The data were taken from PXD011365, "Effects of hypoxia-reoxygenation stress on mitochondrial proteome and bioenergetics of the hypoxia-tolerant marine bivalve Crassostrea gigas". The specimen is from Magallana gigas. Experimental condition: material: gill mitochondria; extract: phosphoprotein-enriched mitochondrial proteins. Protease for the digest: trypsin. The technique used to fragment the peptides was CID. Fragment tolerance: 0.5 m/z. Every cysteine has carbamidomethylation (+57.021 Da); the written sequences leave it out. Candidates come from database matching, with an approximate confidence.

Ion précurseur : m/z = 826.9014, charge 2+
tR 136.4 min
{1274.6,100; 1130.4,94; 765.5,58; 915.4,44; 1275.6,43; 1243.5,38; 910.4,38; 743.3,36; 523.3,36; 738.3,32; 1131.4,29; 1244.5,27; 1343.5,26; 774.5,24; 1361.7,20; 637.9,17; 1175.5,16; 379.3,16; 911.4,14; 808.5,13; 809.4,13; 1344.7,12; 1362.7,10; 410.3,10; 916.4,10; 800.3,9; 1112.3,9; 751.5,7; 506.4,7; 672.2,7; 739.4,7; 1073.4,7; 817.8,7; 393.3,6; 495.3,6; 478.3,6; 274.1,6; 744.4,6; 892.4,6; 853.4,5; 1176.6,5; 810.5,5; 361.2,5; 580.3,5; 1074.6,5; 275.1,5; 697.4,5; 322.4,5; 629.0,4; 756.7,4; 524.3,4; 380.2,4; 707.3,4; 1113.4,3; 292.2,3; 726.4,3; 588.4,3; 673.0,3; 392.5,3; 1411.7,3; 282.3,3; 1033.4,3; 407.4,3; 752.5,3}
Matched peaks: 292.2 (y2 +WS), 478.3 (y4 +VS), 738.3 (y6 +PY), 853.4 (y7 +D), 910.4 (y8 +G), 1073.4 (y9 +Y), 1130.4 (y10 +G), 1243.5 (y11 +I), 1411.7 (y13 +PA), 410.3 (b4), 523.3 (b5 +I), 580.3 (b6 +G), 743.3 (b7 +Y), 800.3 (b8 +G), 915.4 (b9 +D), 1175.5 (b11 +PY), 1274.6 (b12 +V), 1361.7 (b13 +S), 274.1 (y2-H2O), 892.4 (y8-H2O), 393.3 (b4-NH3), 506.4 (b5-NH3), 726.4 (b7-NH3), 1343.5 (b13-H2O), 495.3 (a5), 817.8 (prec-H2O^2+), 524.3 (b5 M+1), 739.4 (y6 M+1), 744.4 (b7 M+1), 911.4 (y8 M+1), 916.4 (b9 M+1), 1074.6 (y9 M+1), 1131.4 (y10 M+1), 1176.6 (b11 M+1), 1244.5 (y11 M+1), 1275.6 (b12 M+1), 1344.7 (b13-H2O M+1), 1362.7 (b13 M+1)
Sequences that fit: {"QLPAIGYGDPYVSWS": "99%"}
Chemical formula: C78H109N17O23
Monoisotopic mass: 1651.7882 Da
Bond coverage: 10 of 14
Order not fixed by the main ion series: Q1-L2, P3-A4, P10-Y11, W14-S15